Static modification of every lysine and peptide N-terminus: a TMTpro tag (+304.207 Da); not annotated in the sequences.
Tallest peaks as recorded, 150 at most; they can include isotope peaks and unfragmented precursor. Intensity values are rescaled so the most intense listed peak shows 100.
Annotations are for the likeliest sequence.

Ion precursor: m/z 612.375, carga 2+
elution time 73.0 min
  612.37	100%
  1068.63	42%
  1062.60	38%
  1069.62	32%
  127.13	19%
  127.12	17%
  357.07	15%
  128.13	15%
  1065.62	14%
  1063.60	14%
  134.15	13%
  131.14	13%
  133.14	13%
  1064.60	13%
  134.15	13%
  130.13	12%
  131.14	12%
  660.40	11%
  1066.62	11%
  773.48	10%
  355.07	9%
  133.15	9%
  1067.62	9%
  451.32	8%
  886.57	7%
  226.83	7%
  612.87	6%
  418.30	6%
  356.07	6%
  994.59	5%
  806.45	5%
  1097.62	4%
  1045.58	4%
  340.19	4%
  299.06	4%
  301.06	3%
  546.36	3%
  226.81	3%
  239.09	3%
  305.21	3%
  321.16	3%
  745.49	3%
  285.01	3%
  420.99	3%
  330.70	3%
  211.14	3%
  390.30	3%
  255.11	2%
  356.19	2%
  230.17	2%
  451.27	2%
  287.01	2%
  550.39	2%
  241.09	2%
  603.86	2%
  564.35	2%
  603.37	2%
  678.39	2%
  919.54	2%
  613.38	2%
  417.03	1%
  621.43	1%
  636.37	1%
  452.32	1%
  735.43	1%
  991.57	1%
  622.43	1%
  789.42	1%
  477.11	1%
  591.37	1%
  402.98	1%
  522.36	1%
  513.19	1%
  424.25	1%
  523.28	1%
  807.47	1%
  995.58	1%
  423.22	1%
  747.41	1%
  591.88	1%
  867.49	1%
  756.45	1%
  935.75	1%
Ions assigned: 451.27 = y3 +LYR | 564.35 = y4 +L | 678.39 = y5 +N | 806.45 = y6 +Q | 418.30 = b1 +L | 546.36 = b2 +Q | 660.40 = b3 +N | 773.48 = b4 +L | 886.57 = b5 +L | 321.16 = y2-NH3 | 789.42 = y6-NH3 | 756.45 = b4-NH3 | 390.30 = a1 | 745.49 = a4 | 603.37 = precursor-H2O(2+) | 603.86 = precursor-NH3(2+) | 612.37 = precursor(2+) | 356.19 = internal QNL | 305.21 = tag ion | 127.12 = reporter | 127.13 = reporter | 128.13 = reporter | 130.13 = reporter | 131.14 = reporter | 131.14 = reporter | 133.14 = reporter | 133.15 = reporter | 134.15 = reporter | 134.15 = reporter | 612.87 = precursor(2+) isotope
Peptide candidates: {"LQNLLYR": "secure"}
PTMs: only the fixed ones | Calculated monoisotopic mass: 1222.7358 Da | Backbone bonds with an ion: 5 of 6 | Source protein: Sulfatase N-terminal domain-containing protein (Bd0476, Q6MQJ0) | Residues: 392-398 | Measured neutral mass: 1222.735 Da | Stretches of unproven order: Y6-R7

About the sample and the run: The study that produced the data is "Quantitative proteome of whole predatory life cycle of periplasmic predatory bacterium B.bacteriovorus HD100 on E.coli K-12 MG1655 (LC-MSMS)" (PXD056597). Sample organism: Bdellovibrio bacteriovorus HD100. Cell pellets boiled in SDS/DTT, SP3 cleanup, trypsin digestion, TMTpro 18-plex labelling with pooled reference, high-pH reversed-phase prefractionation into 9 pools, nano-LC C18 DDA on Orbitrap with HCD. Recorded for this sample: strain: HD100 and K-12 MG1655; material: cell pellet; genotype: wild type; medium: Ca/HEPES buffer. The protein sample was treated with trypsin for digestion. Acquired on Orbitrap Fusion Lumos.